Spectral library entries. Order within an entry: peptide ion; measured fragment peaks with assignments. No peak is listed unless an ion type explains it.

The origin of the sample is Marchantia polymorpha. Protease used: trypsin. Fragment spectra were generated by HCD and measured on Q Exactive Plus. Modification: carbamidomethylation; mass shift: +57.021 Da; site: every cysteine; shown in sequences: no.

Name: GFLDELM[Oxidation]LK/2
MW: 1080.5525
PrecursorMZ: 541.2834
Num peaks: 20
102.055 8 Imm-E
120.081 57 Imm-F
129.102 23 y(1)-H2O
130.086 16 y(1)-NH3
147.113 23 y(1)
177.102 100 a(2)
201.123 23 LD-CO internal
205.097 47 b(2)
229.118 9 LD internal
260.196 7 y(2)
358.159 8 LDE internal
407.231 11 y(3)
505.196 7 DELM[Oxidation] internal
520.317 12 y(4)
585.361 9 y(5)-CH4SO
649.357 21 y(5)
700.385 29 y(6)-CH4SO
764.382 60 y(6)
813.470 25 y(7)-CH4SO
877.466 36 y(7)
Conf.: 99%

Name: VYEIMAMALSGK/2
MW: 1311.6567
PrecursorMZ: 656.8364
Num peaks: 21
102.055 10 Imm-E
129.102 13 y(1)-H2O
136.075 90 Imm-Y
147.113 14 y(1)
173.128 7 LS-CO internal
201.123 10 LS internal
204.133 7 y(2)
235.143 100 a(2)
263.138 58 b(2)
265.117 8 YE-CO internal
291.167 21 y(3)
293.112 17 YE internal
392.180 37 b(3)
404.250 13 y(4)
475.286 19 y(5)
606.327 16 y(6)
677.364 36 y(7)
808.403 55 y(8)
921.487 42 y(9)
1032.512 7 y(10)-H2O
1050.530 48 y(10)
Conf.: 99%

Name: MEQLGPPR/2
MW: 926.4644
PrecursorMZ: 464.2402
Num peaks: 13
101.071 38 Imm-Q
104.053 39 Imm-M
155.081 12 GP internal
175.119 20 y(1)
233.095 41 a(2)
261.090 30 b(2)
369.223 28 y(3)
389.147 24 b(3)
426.245 100 y(4)
539.329 47 y(5)
650.360 17 y(6)-NH3
667.387 52 y(6)
796.429 22 y(7)
Conf.: 99%

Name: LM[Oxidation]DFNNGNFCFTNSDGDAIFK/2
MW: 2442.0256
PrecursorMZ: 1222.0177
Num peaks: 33
120.080 17 Imm-F
129.102 25 y(1)-H2O
130.086 11 y(1)-NH3
147.112 32 y(1)
261.126 39 b(2)
263.069 17 M[Oxidation]D internal
276.169 13 y(2)-H2O
294.180 100 y(2)
376.152 54 b(3)
407.264 27 y(3)
410.137 10 M[Oxidation]DF internal
478.301 47 y(4)
495.226 25 a(4)
523.221 18 b(4)
637.262 20 b(5)
650.348 61 y(6)
734.281 13 b(6)-NH3
751.305 18 b(6)
765.377 24 y(7)
791.298 12 b(7)-NH3
852.407 38 y(8)
905.346 17 b(8)-NH3
966.450 49 y(9)
1052.412 22 b(9)-NH3
1067.498 69 y(10)
1069.428 13 b(9)
1214.565 56 y(11)
1357.557 11 y(12)-NH3
1374.597 70 y(12)
1521.658 46 y(13)
1635.697 17 y(14)
1692.735 35 y(15)
1806.768 19 y(16)
Conf.: 99%